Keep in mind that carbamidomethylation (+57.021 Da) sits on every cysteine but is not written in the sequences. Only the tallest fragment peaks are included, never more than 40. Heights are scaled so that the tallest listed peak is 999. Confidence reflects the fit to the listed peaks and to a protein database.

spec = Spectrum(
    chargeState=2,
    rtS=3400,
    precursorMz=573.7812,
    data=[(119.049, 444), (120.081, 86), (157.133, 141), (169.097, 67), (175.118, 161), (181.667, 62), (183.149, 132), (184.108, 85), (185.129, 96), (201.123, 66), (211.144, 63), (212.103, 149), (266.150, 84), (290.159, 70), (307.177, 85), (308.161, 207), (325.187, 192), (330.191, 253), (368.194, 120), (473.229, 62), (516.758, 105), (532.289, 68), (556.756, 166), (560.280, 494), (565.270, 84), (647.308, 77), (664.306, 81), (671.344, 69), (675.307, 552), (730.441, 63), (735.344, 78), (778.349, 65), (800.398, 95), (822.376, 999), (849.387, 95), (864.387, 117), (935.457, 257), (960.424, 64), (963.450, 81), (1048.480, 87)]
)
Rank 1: NPLFDGAQER
Conf.: firm
Could also be: none
Calculated monoisotopic mass: 1145.5465 Da; Explained intensity: 58%; Backbone bonds with an ion: 6 of 9; From protein: Probable beta-ketoacyl CoA thiolase FadA3 (fadA3, O53422); Location: 136-145; Order not fixed by the main ion series: G6-E9
Assigned peaks: [(120.081, "imm(F)"), (175.118, "y1"), (183.149, "int PL-28"), (184.108, "a2"), (211.144, "int PL"), (212.103, "b2"), (307.177, "b3-18"), (308.161, "b3-17"), (325.187, "b3"), (516.758, "y9^2"), (560.280, "y5"), (565.270, "p-17^2"), (675.307, "y6"), (822.376, "y7"), (935.457, "y8")]

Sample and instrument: Organism: Mycobacterium tuberculosis H37Rv. The peptides result from digestion with trypsin. The instrument was Orbitrap Eclipse.